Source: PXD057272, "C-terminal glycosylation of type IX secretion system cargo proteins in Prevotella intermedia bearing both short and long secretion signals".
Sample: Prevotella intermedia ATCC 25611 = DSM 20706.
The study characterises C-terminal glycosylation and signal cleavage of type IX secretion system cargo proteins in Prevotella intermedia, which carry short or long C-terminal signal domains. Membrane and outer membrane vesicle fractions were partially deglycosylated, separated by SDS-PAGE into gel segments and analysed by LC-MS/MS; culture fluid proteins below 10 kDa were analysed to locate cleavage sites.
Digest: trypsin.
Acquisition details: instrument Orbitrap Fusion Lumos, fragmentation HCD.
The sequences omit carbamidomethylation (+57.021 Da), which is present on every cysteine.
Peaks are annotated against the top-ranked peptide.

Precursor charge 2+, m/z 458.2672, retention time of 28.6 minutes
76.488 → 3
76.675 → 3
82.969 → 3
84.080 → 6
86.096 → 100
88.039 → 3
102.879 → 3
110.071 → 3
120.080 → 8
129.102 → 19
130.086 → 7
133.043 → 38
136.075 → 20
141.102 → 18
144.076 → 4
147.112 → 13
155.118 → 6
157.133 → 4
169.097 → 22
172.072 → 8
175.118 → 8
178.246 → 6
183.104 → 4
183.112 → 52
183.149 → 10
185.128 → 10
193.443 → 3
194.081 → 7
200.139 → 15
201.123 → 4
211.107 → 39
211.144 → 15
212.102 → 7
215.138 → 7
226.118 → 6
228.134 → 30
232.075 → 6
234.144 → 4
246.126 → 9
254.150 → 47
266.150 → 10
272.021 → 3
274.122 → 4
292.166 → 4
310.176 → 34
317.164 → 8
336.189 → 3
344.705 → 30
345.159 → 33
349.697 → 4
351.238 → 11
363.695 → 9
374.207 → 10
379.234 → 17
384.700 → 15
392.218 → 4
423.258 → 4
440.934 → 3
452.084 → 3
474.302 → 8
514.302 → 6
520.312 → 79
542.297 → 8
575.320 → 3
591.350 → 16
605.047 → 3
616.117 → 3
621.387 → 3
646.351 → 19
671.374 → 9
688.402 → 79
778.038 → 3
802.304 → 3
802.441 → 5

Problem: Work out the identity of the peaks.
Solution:
y1: 147.11
y2: 310.18
y3: 423.26
y4: 520.31
y5: 591.35
y6: 688.40
y6^2: 344.71
y7: 802.44
b2: 228.13
y1-H2O: 129.10
y1-NH3: 130.09
y2-H2O: 292.17
y6-NH3: 671.37
y6-NH3^2: 336.19
b2-NH3: 211.11
a2: 200.14
int. PA-CO: 141.10
int. PA: 169.10
int. PI-CO: 183.15
int. PI: 211.14
int. NP: 212.10
int. PAP: 266.15
int. PIY: 374.21
int. PAPI: 379.23
int. PAPIY: 542.30
immonium K-NH3: 84.08
immonium L/I: 86.10
immonium Y: 136.08

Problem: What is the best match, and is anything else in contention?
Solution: LNPAPIYK
Match probability: 99%
Alternative assignments: none

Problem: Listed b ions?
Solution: b2.

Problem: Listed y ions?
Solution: y1, y2, y3, y4, y5, y6 and y7.

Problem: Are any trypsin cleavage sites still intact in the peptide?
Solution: No.

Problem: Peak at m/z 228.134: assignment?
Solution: At m/z 228.134 the ion is b2, which denotes the first 2 residues (LN), charge 1+.